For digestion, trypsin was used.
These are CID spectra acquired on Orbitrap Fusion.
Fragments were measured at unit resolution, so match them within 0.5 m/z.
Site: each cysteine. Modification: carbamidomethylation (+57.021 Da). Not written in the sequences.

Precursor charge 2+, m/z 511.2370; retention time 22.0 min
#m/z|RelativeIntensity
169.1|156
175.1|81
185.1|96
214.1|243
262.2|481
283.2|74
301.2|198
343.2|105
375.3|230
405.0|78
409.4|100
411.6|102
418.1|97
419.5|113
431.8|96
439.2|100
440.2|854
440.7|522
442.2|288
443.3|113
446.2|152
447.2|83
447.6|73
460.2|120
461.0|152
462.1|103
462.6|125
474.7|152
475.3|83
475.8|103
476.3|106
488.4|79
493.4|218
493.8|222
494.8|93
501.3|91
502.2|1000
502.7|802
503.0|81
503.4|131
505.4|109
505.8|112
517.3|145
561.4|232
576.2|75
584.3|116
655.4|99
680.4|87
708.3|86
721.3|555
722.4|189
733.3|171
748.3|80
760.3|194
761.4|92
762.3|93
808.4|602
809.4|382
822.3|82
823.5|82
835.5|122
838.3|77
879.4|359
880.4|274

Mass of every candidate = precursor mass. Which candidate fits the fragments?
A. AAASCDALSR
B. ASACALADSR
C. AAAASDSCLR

Best fit: A
Ion types: b and y; matched: 16 for A, 7 for B and 7 for C.

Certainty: 99%
Fragment ions: 175.1: y1, 214.1: b3, 262.2: y2, 283.2: b4-H2O, 301.2: b4, 375.3: y3, 405.0: y7²⁺, 440.2: y8²⁺, 446.2: y4, 502.2: precursor-H2O²⁺, 561.4: y5, 576.2: b6, 721.3: y6, 722.4: y6+i, 760.3: b8, 761.4: b8+i, 808.4: y7, 809.4: y7+i, 879.4: y8